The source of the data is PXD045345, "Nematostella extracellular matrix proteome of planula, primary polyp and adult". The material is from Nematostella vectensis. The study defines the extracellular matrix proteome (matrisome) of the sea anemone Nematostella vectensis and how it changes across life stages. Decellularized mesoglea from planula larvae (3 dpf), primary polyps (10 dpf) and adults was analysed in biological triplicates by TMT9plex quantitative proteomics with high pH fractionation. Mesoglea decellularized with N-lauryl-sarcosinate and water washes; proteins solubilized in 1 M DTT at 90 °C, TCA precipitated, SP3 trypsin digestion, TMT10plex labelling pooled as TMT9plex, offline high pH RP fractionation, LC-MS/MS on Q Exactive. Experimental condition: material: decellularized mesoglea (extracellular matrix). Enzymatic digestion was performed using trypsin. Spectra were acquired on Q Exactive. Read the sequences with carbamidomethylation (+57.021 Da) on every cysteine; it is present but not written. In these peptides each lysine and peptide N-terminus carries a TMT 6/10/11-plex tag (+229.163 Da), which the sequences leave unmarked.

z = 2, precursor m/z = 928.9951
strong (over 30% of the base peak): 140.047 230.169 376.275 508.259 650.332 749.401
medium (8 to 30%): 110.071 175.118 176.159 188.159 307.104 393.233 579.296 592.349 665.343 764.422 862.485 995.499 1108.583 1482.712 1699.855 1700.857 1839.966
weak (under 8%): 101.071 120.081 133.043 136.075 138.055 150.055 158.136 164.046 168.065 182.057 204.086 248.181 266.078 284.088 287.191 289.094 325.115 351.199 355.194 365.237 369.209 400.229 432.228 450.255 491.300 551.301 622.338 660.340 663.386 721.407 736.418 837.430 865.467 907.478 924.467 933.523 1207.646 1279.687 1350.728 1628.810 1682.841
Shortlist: {"YDAAVIACTATDK": "99%"}
Elemental formula: C75[13C]8H135N17[15N]2O26S
Mass error: +0.1 ppm
Matched intensity: 57%
Backbone bonds with an ion: 11 of 12
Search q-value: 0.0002
From protein: 2,3-bisphosphoglycerate-independent phosphoglycerate mutase (NEMVEDRAFT_v1g183697, A7RZB7)
Residues: 413-425
Protein's organism: Nematostella vectensis
Order taken from the database: C8-T9
Matched peaks: 133.043 = Imm-C(cam); 136.075 = Imm-Y; 230.169 = intact tag; 365.237 = a(1); 376.275 = y(1); 393.233 = b(1); 491.300 = y(2); 508.259 = b(2); 551.301 = a(3); 579.296 = b(3); 592.349 = y(3); 622.338 = a(4); 650.332 = b(4); 663.386 = y(4); 721.407 = a(5); 749.401 = b(5); 862.485 = b(6); 924.467 = y(6); 933.523 = b(7); 995.499 = y(7); 1108.583 = y(8); 1207.646 = y(9)